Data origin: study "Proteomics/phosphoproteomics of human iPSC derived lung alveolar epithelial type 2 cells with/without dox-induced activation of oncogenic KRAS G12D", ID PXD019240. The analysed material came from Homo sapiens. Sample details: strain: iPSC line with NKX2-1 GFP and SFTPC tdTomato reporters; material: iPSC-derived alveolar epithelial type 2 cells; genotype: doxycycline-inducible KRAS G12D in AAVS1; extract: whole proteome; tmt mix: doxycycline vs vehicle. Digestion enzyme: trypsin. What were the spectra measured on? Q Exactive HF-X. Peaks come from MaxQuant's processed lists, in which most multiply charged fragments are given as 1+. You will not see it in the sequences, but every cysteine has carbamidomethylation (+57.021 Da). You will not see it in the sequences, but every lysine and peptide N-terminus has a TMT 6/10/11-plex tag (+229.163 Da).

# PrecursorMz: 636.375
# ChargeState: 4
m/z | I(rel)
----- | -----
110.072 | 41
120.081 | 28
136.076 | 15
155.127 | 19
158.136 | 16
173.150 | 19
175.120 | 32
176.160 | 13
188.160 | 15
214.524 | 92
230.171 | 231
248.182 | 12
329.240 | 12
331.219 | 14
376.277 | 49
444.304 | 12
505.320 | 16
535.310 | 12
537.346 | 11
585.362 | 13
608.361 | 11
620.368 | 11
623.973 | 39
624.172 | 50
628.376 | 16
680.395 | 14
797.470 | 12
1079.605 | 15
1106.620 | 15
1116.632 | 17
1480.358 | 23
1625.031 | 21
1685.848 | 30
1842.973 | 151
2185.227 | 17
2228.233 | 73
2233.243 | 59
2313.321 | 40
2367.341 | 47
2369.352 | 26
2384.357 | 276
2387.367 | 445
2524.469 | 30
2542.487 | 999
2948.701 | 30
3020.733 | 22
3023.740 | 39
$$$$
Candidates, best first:
1. TLSEEEKLKYEEK, 0.90
Mods: only the fixed ones; Chemical formula: C103[13C]16H196N20[15N]4O35; Calculated monoisotopic mass: 2541.4713 Da; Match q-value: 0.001; Taxon: Homo sapiens; Precursor neutral mass: 2541.471 Da; Residues whose order the peaks leave open: S3-E4, K7-E11
Marked peaks: y(1) 376.277, y(2) 505.320, y(7) 1625.031, y(8)^3 585.362, y(9)^3 628.376, b(1) 331.219, b(2) 444.304, parent 2542.487, imm. Y 136.076, cleaved tag 230.171